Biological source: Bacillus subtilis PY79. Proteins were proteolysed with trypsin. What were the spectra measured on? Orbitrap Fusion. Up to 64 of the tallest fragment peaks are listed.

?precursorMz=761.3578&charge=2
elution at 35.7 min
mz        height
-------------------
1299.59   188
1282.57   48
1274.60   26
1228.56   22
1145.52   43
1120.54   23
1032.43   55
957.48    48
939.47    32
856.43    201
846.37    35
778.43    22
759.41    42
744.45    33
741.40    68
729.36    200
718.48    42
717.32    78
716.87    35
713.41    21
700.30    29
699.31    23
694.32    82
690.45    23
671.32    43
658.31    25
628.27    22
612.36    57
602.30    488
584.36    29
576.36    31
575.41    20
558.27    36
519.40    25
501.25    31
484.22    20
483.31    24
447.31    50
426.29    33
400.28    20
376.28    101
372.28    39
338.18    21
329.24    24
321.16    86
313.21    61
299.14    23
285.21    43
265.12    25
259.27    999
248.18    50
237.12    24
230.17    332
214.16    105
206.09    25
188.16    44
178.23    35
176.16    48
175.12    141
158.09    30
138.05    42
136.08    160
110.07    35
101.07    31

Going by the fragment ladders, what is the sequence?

At charge 2+, a precursor m/z of 761.3578 gives a neutral mass of 1520.701 Da.

Start at 19.018 (water plus a proton) and follow the y series from the C-terminus:
y1 175.12: +156.10 = R
y2 338.18: +163.06 = Y
y3 501.25: +163.07 = Y
y4 602.30: +101.05 = T
y5 717.32: +115.02 = possibly D
y6 846.37: +129.05 = E
y(n) 1032.43: +186.06 = possibly W, or A + D, or E + G
y(n) 1145.52: +113.09 = L/I
The whole peptide (MH+) lies 376.19 above the last y ion, matching M(+15.99) with the terminal +229.16

Result: [+229.1629]-M[+15.9949]L[gap 186.06]E[gap 115.02]TYYR, incomplete where a mass is shown. Each L may be isoleucine.

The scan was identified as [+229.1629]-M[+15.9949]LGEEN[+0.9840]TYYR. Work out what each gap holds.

GE weighs 186.064, for the gap of 186.06.
N[+0.9840] weighs 115.027, for the gap of 115.02.
Peptide mass: 1520.702 Da (calculated).

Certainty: secure
Explained peaks: 136.08: immonium Y; 158.09: y1-NH3+; 175.12: y1+; 230.17: intact tag; 321.16: y2-NH3+; 338.18: y2+; 426.29: b2-CH4SO+; 483.31: b3-CH4SO+; 484.22: y3-NH3+; 501.25: y3+; 602.30: y4+; 612.36: b4-CH4SO+; 699.31: y5-H2O+; 700.30: y5-NH3+; 717.32: y5+; 729.36: prec-CH4SO++; 741.40: b5-CH4SO+; 846.37: y6+; 856.43: b6-CH4SO+; 957.48: b7-CH4SO+; 1032.43: y8+; 1120.54: b8-CH4SO+; 1145.52: y9+